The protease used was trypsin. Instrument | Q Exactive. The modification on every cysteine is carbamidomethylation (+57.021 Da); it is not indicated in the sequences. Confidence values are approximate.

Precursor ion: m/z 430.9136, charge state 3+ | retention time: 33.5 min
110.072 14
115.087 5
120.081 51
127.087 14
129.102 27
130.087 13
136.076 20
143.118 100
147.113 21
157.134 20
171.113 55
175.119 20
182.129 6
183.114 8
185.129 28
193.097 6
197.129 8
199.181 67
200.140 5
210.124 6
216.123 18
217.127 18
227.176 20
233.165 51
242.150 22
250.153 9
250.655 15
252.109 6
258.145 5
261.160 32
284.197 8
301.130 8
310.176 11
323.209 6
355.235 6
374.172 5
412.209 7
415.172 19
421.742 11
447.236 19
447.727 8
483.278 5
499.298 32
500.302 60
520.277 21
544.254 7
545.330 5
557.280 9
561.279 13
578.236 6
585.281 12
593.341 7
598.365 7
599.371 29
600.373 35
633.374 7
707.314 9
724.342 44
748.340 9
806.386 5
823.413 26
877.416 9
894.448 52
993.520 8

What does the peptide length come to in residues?
Length: 11 residues.

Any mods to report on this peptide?
The answer is no.

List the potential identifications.
ILAVAVYNHYK (99%)

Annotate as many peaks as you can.
- a2, 199.181
- y7, 894.448
- y5, 724.342
- y1-18, 129.102
- y6, 823.413
- internal AVA, 242.150
- y1, 147.113
- imm. Y, 136.076
- b2, 227.176
- internal YNH, 415.172
- y3, 447.236
- imm. H, 110.072
- y4, 561.279
- y1-17, 130.087
- y2, 310.176
- y5-17, 707.314
- y7-17, 877.416
- internal LAV, 284.197
- y7(2+), 447.727
- y8, 993.520
- y4-17, 544.254
- y6(2+), 412.209
- internal YNHY, 578.236
- internal LAVA, 355.235
- y6-17, 806.386

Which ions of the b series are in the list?
b2.